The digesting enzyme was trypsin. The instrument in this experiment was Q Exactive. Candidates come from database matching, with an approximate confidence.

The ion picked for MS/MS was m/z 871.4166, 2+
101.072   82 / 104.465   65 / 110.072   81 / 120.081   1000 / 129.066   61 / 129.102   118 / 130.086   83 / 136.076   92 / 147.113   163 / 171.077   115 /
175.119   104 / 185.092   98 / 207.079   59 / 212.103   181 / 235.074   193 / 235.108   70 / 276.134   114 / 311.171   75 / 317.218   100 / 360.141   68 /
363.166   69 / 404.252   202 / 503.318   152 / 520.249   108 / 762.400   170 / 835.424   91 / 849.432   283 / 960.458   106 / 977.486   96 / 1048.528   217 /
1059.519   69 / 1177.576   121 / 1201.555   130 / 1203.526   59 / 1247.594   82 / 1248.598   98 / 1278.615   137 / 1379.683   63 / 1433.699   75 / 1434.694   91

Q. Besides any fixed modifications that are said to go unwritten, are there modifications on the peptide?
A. No modifications to list.

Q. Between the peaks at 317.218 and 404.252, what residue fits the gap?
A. Between the peaks lies a gap of 87.034, matching serine (S), for which the residue mass is 87.032.

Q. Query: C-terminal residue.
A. Lysine [K].

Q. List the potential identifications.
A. GAFSTTEAQSGSDVSGIK
Estimated confidence: 0.99

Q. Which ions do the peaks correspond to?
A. 101.07 a2, 120.08 F immonium, 129.07 b2, 129.10 y1-H2O, 130.09 y1-NH3, 147.11 y1, 235.11 FS internal, 276.13 b3, 317.22 y3, 363.17 b4, 404.25 y4, 503.32 y5, 762.40 y8, 849.43 y9, 960.46 y10-NH3, 977.49 y10, 1048.53 y11, 1177.58 y12, 1278.62 y13